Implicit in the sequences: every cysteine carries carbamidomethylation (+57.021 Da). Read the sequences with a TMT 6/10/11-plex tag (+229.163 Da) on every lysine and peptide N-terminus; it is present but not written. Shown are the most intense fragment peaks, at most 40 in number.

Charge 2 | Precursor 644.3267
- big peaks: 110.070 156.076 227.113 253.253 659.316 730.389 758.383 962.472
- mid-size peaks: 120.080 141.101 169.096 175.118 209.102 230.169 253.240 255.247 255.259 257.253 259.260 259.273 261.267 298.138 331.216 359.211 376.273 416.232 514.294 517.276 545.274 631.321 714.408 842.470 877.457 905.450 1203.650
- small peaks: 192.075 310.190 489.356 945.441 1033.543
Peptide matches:
- EGENVFGVAH 0.99
PTMs: only the fixed ones | Elemental formula: C54[13C]4H87N14[15N]O18 | Error: -5.4 ppm | Cleavage: one end was not made by the enzyme | Order not shown by the fragments: none
Peak annotations: 110.070 is immonium H, 120.080 is immonium F, 156.076 is y1, 209.102 is y2-H2O, 227.113 is y2, 230.169 is intact tag, 331.216 is a1, 359.211 is b1, 416.232 is b2, 517.276 is a3, 545.274 is b3, 631.321 is a4, 659.316 is b4, 730.389 is a5, 758.383 is b5, 877.457 is a6, 905.450 is b6, 945.441 is b7-NH3, 962.472 is b7

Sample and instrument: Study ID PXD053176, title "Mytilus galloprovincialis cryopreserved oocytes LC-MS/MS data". Taxonomy: Mytilus galloprovincialis. Recorded for this sample: material: oocytes; multiplexed conditions: seawater control, DMSO 1.5 M, ethylene glycol 1.5 M, each cryoprotectant with flash freezing or monitored slow freezing; fraction: 1. Enzyme: trypsin. Analysis was carried out on LTQ Orbitrap Elite.